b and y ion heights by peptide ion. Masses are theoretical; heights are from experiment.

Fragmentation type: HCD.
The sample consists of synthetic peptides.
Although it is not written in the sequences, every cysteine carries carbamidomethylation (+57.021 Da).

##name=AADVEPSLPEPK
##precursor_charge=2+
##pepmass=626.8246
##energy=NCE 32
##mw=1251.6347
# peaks
143.081 (15) [b2]
147.113 (1) [y1]
244.166 (26) [y2]
258.108 (61) [b3]
357.177 (11) [b4]
373.208 (1) [y3]
384.219 (9) [y7^2]
448.740 (1) [y8^2]
470.261 (43) [y4]
486.219 (7) [b5]
583.345 (5) [y5]
670.377 (5) [y6]
767.430 (100) [y7]
783.388 (1) [b8]
880.441 (1) [b9]
896.472 (24) [y8]
995.541 (6) [y9]
1009.484 (1) [b10]
1110.568 (9) [y10]
1181.605 (1) [y11]
//

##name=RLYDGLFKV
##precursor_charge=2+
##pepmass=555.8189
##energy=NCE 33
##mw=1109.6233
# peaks
118.086 (2) [y1]
246.181 (35) [y2]
393.250 (6) [y3]
548.283 (39) [b4]
563.355 (4) [y5]
605.304 (28) [b5]
718.388 (85) [b6]
865.457 (100) [b7]
993.552 (5) [b8]
//

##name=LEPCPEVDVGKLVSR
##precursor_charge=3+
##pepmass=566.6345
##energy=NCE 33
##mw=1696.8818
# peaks
175.119 (16) [y1]
243.134 (21) [b2]
330.214 (3) [y6^2]
361.219 (11) [y3]
379.748 (11) [y7^2]
474.303 (13) [y4]
486.795 (8) [y9^2]
551.317 (6) [y10^2]
599.843 (100) [y11^2]
659.420 (21) [y6]
679.858 (26) [y12^2]
728.385 (19) [y13^2]
758.488 (10) [y7]
873.515 (16) [y8]
972.584 (12) [y9]
1101.626 (3) [y10]
1198.679 (34) [y11]
//

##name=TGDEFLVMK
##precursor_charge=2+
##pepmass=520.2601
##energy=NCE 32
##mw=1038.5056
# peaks
147.113 (44) [y1]
159.076 (87) [b2]
274.103 (50) [b3]
278.153 (79) [y2]
377.222 (50) [y3]
403.146 (11) [b4]
441.225 (2) [y7^2]
490.306 (31) [y4]
550.214 (7) [b5]
637.374 (56) [y5]
663.298 (7) [b6]
762.367 (3) [b7]
766.417 (48) [y6]
881.444 (82) [y7]
938.465 (100) [y8]
//

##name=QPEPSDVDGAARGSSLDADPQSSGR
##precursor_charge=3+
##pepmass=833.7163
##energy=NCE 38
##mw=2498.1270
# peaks
175.119 (3) [y1]
226.119 (3) [b2]
232.140 (1) [y2]
316.162 (2) [y6^2]
319.172 (2) [y3]
355.161 (1) [b3]
406.204 (2) [y4]
534.263 (1) [y5]
631.316 (100) [y6]
746.343 (1) [y7]
752.361 (1) [y15^2]
816.390 (17) [y17^2]
817.380 (12) [y8]
873.904 (8) [y18^2]
932.407 (3) [y9]
983.443 (1) [b20^2]
1024.467 (9) [y21^2]
1045.491 (2) [y10]
1132.523 (1) [y11]
1137.515 (7) [y23^2]
1219.555 (1) [y12]
1276.576 (2) [y13]
//

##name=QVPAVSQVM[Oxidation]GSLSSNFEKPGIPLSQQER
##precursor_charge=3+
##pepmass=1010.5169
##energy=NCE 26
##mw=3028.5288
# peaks
175.119 (33) [y1]
396.224 (26) [b4]
495.293 (28) [b5]
560.279 (14) [y4]
562.807 (14) [y10^2]
582.325 (26) [b6]
626.854 (20) [y11^2]
647.311 (12) [y5]
764.910 (11) [y13^2]
857.448 (98) [y7]
1001.999 (27) [b19^2]
1037.532 (15) [y19^2]
1111.050 (32) [y20^2]
1124.606 (100) [y10]
1160.584 (31) [y21^2]
1224.613 (43) [y22^2]
1387.689 (17) [b14]
//